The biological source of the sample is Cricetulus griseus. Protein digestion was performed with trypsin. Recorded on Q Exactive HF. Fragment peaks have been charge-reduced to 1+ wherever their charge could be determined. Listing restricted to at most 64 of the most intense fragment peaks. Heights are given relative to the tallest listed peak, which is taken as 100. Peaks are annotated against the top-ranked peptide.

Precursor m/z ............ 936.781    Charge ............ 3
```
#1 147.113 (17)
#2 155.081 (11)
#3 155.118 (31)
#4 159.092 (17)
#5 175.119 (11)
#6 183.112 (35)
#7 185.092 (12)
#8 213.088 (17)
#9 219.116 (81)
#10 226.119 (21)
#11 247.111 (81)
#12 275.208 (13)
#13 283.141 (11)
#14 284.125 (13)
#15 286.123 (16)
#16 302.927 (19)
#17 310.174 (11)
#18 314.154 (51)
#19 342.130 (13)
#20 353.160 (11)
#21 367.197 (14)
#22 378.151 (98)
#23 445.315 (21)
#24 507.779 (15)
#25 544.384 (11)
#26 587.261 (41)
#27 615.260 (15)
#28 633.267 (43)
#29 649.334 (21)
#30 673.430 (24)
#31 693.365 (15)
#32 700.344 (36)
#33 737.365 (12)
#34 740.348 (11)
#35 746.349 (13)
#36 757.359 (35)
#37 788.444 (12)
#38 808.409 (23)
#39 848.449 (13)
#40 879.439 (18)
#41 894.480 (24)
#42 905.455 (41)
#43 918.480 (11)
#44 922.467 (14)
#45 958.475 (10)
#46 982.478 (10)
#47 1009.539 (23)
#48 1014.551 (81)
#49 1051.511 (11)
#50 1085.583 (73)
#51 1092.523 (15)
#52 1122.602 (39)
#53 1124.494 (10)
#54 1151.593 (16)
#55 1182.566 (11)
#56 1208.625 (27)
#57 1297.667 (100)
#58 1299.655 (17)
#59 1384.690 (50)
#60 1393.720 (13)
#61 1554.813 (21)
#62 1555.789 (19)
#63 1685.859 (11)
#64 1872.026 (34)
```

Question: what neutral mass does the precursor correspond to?
2807.321 Da, where the mass equals 3 times (m/z − 1.00728).

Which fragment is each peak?
147.11	y1 +K
275.21	y2 +K
445.32	y4 +GI
544.38	y5 +V
673.43	y6 +E
788.44	y7 +D
1014.55	y9 +PE
507.78	y9^2
1085.58	y10 +A
1297.67	y12 +PD
649.33	y12^2
1384.69	y13 +S
1554.81	y15 +GL
1685.86	y16 +M
247.11	b2 +M[Oxidation]V
378.15	b3 +M
183.11	b2-64
314.15	b3-64
219.12	a2
185.09	internal-PS
213.09	internal-PD
284.13	internal-PDA
342.13	internal-PED
633.27	internal-PSWFD
746.35	internal-PSWFDL
159.09	imm(W)

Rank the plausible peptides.
  M[Oxidation]VMPSWFDLMGLSPDAPEDEVGIKK (0.95)

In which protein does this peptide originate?
palmitoyl-protein hydrolase (LOC100759021, A0A3L7I8J4), residues 70 to 94; number of other genes with the same peptide: 1.

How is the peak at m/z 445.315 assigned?
The peak at m/z 445.315 comes from y4, that is, the last 4 residues (GIKK), charge 1+.